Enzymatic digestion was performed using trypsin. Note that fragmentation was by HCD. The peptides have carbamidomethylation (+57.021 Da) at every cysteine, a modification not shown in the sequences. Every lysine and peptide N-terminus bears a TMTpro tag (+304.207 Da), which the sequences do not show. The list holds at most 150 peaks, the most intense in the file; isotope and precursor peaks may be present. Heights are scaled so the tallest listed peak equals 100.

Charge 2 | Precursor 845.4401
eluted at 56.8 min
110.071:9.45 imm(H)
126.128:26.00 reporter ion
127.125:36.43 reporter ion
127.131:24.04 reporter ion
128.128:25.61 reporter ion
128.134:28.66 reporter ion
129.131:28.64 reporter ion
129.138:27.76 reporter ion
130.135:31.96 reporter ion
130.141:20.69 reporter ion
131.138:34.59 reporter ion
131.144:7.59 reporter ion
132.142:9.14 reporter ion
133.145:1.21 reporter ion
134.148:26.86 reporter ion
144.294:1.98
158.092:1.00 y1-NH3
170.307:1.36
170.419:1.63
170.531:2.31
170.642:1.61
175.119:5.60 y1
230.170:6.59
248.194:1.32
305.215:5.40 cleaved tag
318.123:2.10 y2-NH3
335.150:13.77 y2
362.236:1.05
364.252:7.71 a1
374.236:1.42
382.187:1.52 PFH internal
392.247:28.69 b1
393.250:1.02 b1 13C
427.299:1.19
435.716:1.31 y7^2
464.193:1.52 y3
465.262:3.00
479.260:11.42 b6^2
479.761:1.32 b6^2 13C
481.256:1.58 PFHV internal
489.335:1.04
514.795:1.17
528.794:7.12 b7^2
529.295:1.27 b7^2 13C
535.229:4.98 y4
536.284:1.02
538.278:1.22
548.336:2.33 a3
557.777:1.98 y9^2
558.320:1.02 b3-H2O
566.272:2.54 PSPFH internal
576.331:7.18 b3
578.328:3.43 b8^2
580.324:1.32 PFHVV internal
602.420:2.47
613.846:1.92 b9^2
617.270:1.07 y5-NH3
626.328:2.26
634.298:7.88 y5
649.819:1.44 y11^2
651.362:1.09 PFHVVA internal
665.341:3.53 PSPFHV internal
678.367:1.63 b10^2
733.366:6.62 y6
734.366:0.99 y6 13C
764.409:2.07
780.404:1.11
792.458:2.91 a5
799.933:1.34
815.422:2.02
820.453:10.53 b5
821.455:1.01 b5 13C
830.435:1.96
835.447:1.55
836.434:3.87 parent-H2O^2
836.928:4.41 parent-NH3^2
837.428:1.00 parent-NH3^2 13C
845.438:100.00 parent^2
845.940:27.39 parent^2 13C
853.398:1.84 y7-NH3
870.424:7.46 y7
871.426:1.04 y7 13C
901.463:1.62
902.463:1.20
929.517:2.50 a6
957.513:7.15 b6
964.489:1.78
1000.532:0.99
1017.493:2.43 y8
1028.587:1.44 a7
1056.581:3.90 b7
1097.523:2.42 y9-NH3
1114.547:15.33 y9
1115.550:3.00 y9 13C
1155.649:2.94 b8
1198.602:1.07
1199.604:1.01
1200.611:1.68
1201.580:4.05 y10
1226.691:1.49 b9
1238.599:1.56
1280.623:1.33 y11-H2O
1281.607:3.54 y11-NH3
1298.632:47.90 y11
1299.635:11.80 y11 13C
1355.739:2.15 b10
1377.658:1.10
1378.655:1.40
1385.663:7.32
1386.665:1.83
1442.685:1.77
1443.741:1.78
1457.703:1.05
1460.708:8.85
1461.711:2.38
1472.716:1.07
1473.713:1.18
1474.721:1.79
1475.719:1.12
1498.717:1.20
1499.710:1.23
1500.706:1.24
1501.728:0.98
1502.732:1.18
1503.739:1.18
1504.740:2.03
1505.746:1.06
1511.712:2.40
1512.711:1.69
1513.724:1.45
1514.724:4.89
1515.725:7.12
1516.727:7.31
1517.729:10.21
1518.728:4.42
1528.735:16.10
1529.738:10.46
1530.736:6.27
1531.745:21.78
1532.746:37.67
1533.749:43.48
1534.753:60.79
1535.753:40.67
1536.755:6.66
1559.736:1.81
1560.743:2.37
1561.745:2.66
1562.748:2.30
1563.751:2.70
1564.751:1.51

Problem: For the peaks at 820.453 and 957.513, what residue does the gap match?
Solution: The step is 137.060; histidine (H) has residue mass 137.059 and matches it.

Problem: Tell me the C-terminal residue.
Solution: Residue: arginine (R).

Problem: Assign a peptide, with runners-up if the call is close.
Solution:
1) SPSPFHVVAECR (prob. 0.99)

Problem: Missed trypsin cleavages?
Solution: None.

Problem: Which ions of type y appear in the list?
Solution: y1, y2, y3, y4, y5, y6, y7, y8, y9, y10 and y11.

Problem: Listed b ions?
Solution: b1, b3, b5, b6, b7, b8, b9 and b10.

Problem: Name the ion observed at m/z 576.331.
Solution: The peak at m/z 576.331 is the ion b3, which here means the first 3 residues (SPS), charge 1+.